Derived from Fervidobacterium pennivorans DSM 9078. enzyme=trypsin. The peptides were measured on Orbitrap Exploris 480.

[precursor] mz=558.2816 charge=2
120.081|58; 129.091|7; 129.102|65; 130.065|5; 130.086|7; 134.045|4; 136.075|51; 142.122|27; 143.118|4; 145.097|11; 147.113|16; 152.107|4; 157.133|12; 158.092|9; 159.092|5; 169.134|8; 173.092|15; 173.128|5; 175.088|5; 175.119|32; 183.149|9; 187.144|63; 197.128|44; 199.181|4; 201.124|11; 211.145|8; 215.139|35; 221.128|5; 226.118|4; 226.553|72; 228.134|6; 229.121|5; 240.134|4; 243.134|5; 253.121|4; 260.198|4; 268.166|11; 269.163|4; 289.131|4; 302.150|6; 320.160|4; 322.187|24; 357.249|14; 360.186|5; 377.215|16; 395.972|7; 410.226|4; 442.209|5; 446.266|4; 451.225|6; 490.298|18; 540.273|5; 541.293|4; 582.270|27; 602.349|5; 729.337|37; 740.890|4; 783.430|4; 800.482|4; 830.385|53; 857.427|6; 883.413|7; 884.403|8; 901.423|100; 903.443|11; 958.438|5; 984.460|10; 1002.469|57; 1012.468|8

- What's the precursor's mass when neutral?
  With 1.00728 as the proton mass, (m/z − 1.00728) × 2 = 1114.549 Da.

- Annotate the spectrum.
  175.119 y1 +R
322.187 y2 +F
451.225 y3 +E
582.270 y4 +M
729.337 y5 +F
830.385 y6 +T
901.423 y7 +A
1002.469 y8 +T
215.139 b2 +IT
158.092 y1-NH3
883.413 y7-H2O
884.403 y7-NH3
442.209 y7-H2O^2
984.460 y8-H2O
197.128 b2-H2O
268.166 b3-H2O
187.144 a2
145.097 internal-TA-CO
173.092 internal-TA
302.150 internal-ATF-H2O
320.160 internal-ATF
120.081 imm F

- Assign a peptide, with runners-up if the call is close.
  ITATFMEFR - 99%

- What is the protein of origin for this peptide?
  Metalloendopeptidase-like membrane protein (Ferpe_0361, H9UAF8), residues 44 to 52.